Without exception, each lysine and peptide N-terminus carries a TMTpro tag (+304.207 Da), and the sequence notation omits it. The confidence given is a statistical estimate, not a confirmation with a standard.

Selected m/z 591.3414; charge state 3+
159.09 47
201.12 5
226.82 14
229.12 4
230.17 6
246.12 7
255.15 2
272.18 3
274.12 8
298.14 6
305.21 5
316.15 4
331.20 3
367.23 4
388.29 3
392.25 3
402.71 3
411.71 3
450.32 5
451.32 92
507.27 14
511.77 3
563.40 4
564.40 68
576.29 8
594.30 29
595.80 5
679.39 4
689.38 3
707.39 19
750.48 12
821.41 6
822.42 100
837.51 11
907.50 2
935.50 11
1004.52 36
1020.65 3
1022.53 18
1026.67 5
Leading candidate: SDSLDISWLK [near certain]
Modified residues: only the fixed ones
Theoretical neutral mass: 1771.0013 Da
Precursor mass error: +0.6 ppm
Intensity explained: 89%
Bond coverage: 9 of 9
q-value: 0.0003
Peak identities: 451.32 = y(1); 564.40 = y(2); 750.48 = y(3); 837.51 = y(4); 392.25 = b(1); 507.27 = b(2); 594.30 = b(3); 707.39 = b(4); 822.42 = b(5); 935.50 = b(6); 1022.53 = b(7); 367.23 = y(3)-NH3++; 576.29 = b(3)-H2O; 689.38 = b(4)-H2O; 1004.52 = b(7)-H2O; 679.39 = a(4); 907.50 = a(6); 201.12 = internal SL; 229.12 = internal LD; 246.12 = internal SW-CO; 274.12 = internal SW; 298.14 = internal DSL-H2O; 316.15 = internal DSL; 159.09 = immonium W; 305.21 = cleaved tag

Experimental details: The enzyme used for digestion was trypsin. Mass spectrometer used: Orbitrap Fusion Lumos.